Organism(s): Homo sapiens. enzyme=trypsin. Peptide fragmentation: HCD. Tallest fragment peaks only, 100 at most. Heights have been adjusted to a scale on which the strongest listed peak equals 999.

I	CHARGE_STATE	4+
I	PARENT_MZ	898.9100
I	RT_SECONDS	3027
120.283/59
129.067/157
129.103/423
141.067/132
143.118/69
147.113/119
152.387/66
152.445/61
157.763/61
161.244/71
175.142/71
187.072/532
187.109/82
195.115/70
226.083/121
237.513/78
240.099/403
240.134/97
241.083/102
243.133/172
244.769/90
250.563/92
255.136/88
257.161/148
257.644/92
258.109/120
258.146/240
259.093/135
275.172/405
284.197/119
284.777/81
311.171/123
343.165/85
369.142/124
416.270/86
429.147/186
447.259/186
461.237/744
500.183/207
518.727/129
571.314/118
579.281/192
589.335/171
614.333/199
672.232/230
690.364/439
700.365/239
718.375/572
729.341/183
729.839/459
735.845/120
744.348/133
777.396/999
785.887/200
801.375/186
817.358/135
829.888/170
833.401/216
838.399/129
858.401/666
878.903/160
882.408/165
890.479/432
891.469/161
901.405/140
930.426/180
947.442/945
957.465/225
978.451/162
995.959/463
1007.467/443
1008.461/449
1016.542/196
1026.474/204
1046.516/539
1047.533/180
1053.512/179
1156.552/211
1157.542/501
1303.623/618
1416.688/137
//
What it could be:
1. GEGTLREDVC[+57.0215]ADGLLGEEQM[+15.9949]IEQVNDEKGEQK 90%
Chemical formula: C145H238N42O60S2
Theoretical neutral mass: 3591.6305 Da
Precursor mass error: -5.4 ppm
Intensity explained: 50%
Bond coverage: 14 of 31
Peak annotations: y1 (147.113), y2 (275.172), y4 (461.237), y5 (589.335), y6 (718.375), y7 (833.401), y8 (947.442), y9 (1046.516), y11 (1303.623), y12 (1416.688), b2 (187.072), b6 (614.333), b8 (858.401), b9 (957.465), y1-H2O (129.103), y2-H2O (257.161), y2-NH3 (258.146), y5-H2O (571.314), y6-H2O (700.365), y8-NH3 (930.426), y10-H2O (1156.552), y10-NH3 (1157.542), y10-NH3++ (579.281), b3-H2O (226.083), int EQ-H2O (240.099), int EE-H2O (241.083), int IE (243.133), int EQ (258.109), int EE (259.093), int GLL (284.197)